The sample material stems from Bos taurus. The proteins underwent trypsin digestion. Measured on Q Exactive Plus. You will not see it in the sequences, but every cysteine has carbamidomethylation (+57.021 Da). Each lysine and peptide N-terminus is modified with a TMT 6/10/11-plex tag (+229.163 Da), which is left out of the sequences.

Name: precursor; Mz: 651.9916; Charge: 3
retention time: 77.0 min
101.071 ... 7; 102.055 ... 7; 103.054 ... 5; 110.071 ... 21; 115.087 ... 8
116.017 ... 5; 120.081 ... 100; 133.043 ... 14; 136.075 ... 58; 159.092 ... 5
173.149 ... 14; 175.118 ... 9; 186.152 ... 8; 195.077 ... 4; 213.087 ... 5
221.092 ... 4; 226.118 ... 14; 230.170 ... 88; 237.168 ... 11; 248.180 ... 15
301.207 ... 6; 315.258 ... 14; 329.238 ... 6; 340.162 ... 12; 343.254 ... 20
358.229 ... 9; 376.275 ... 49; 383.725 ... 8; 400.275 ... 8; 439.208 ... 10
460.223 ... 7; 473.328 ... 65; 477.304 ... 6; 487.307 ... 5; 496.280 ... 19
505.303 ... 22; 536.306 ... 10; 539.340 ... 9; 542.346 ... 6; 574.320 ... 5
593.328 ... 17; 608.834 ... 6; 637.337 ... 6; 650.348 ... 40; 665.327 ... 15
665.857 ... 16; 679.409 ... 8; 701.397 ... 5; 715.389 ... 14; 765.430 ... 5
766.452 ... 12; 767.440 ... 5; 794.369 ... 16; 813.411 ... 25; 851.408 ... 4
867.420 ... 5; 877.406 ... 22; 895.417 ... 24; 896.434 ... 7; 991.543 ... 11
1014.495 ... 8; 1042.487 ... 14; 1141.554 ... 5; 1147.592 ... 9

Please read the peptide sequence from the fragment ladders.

The neutral mass calculated from the precursor m/z 651.9916 and charge 3+ is 1952.953 Da.

Series: y; read from: C-terminus; start: water plus a proton (19.018):
y1 376.275: +357.257 = K(+229.16)
y2 536.306: +160.031 = C(+57.02)
y3 593.328: +57.022 = G
y4 650.348: +57.020 = G
y5 813.411: +163.063 = Y
From: last y ion; to: whole peptide (MH+); difference: 1140.55 = residues not identified by this step

The b ions, taken from the N-terminus, build up from a proton (1.007):
b1 301.207: +300.200 = A with the terminal +229.16
b2 358.229: +57.022 = G
b4 665.327: +307.098 = tentatively C(+57.02) + F, order unknown
b5 794.369: +129.042 = E
b6 895.417: +101.048 = T
b7 1042.487: +147.070 = F
b8 1141.554: +99.067 = V

Reading, N- to C-terminus: AG[gap 307.098]ETFVYGGCK (unresolved stretches are given as masses).

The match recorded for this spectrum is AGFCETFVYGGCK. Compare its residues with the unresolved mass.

Gap 307.098 -> FC[+57.0215] (307.099)
Calculated mass 1952.953 Da; observed 1952.953 Da.

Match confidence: near certain
Annotation:
ion	m/z
imm. E	102.055
imm. F	120.081
imm. C(cam)	133.043
imm. Y	136.075
int YG	221.092
intact tag	230.170
b1	301.207
b2	358.229
y1	376.275
a3	477.304
y2	536.306
y3	593.328
a4	637.337
y4	650.348
b4	665.327
b5	794.369
y5	813.411
a6	867.420
b6-H2O	877.406
b6	895.417
a7	1014.495
b7	1042.487
b8	1141.554